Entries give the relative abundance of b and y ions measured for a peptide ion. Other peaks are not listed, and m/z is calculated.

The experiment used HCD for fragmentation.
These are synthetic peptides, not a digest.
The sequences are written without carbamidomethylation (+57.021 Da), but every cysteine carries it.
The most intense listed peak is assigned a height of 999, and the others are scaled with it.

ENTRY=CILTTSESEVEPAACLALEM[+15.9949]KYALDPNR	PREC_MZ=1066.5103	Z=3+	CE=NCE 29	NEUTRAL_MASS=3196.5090
# mz  Intensity  label
175.12  118  y1
274.12  999  b2
386.21  978  y3
387.21  498  b3
488.25  192  b4
501.24  99  y4
685.36  124  y6
848.43  147  y7
974.98  579  y17++
1039.51  254  y18++
1089.04  146  y19++
1123.56  71  y9
1153.56  108  y20++
1197.08  267  y21++
1252.60  87  y10
1261.60  110  y22++
1305.11  295  y23++
1355.64  174  y24++
1365.68  89  y11
1406.66  349  b25++
1436.72  89  y12
1462.70  145  y26++

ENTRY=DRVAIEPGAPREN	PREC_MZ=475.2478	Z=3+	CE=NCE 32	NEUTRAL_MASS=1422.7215
# mz  Intensity  label
133.06  85  y1
221.62  7  b4++
258.13  94  y4++
272.14  60  b2
278.17  13  b5++
293.65  9  y5++
342.69  29  b6++
370.69  974  y7++
391.21  13  b7++
418.20  23  y3
442.24  658  b4
455.24  7  b9++
515.26  944  y4
555.32  912  b5
586.29  188  y5
643.32  776  y6
646.34  19  b12++
684.37  999  b6
740.37  862  y7
838.44  178  b8
869.41  18  y8
909.48  16  b9

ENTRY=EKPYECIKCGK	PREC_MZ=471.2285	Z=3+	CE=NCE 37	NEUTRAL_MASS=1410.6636
# mz  Intensity  label
147.11  137  y1
204.13  246  y2
246.63  8  y4++
258.14  29  b2
303.18  11  y5++
324.16  4  b5++
355.20  4  b3
364.16  999  y3
383.19  128  y6++
404.17  12  b6++
447.71  101  y7++
492.26  666  y4
518.26  8  b4
529.24  309  y8++
577.77  431  y9++
605.34  235  y5
633.29  7  b10++
647.30  10  b5
765.37  392  y6
894.42  459  y7
1057.48  340  y8

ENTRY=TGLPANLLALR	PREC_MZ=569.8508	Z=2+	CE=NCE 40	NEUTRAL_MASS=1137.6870
# mz  Intensity  label
159.08  265  b2
175.12  390  y1
272.16  86  b3
288.20  88  y2
359.24  142  y3
434.27  210  y8++
472.32  225  y4
585.41  138  y5
699.45  409  y6
770.49  476  y7
851.50  40  b9
867.54  999  y8

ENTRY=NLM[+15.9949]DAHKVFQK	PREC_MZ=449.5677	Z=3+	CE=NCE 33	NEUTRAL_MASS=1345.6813
# mz  Intensity  label
147.11  999  y1
228.13  169  b2
275.17  439  y2
393.73  289  y6++
422.24  581  y3
429.25  294  y7++
486.77  519  y8++
521.31  533  y4
560.28  622  y9++
616.83  151  y10++
649.40  310  y5
786.46  136  y6
857.50  162  y7